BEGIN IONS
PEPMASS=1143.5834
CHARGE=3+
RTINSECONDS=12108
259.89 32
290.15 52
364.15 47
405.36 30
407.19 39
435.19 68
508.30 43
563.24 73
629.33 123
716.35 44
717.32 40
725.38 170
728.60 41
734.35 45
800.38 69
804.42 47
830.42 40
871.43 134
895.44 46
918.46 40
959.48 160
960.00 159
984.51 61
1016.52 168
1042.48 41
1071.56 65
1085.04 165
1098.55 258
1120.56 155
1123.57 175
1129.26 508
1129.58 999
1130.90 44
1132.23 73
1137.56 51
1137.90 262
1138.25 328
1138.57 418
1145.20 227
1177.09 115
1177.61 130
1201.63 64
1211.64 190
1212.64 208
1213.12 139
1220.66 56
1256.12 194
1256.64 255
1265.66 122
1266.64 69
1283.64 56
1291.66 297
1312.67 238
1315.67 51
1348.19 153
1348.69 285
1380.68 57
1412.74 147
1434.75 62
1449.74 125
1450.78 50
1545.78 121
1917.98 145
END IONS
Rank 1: TDFAQK(carb)LASALAHNPNSGLHTINLAGNPLEDR (almost certain, 98%)
Formula: C147H234N46O49; Calculated monoisotopic mass: 3427.7233 Da; Precursor mass error: +1.5 ppm; Intensity explained: 50%; Backbone bonds with an ion: 21 of 31; From protein: F-actin-uncapping protein LRRC16A (CARMIL1, Q5VZK9); Organism: Homo sapiens; Order not fixed by the main ion series: T1-F3, P15-L19, G26-N27, P28-E30, D31-R32
Assigned peaks: 290.15 [y2]; 629.33 [y5]; 800.38 [y7]; 871.43 [y8]; 984.51 [y9]; 1098.55 [y10]; 1211.64 [y11]; 1312.67 [y12]; 1449.74 [y13]; 725.38 [y13(2+)]; 1917.98 [y18]; 959.48 [y18(2+)]; 1016.52 [y19(2+)]; 1085.04 [y20(2+)]; 1120.56 [y21(2+)]; 1177.09 [y22(2+)]; 1212.64 [y23(2+)]; 1256.12 [y24(2+)]; 1291.66 [y25(2+)]; 1348.19 [y26(2+)]; 364.15 [b3]; 435.19 [b4]; 563.24 [b5]; 734.35 [b6]; 918.46 [b8]; 1545.78 [y14-NH3]; 716.35 [b6-H2O]; 717.32 [b6-NH3]; 830.42 [b7-NH3]; 1380.68 [b13-NH3]; 407.19 [a4]; 1137.56 [prec-H2O(3+)]; 1137.90 [prec-NH3(3+)]; 1348.69 [y26(2+)+i]

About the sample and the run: Organism of origin: Homo sapiens. Recorded for this sample: strain: LoVo. Proteins were subjected to digestion with trypsin. The technique used to fragment the peptides was HCD.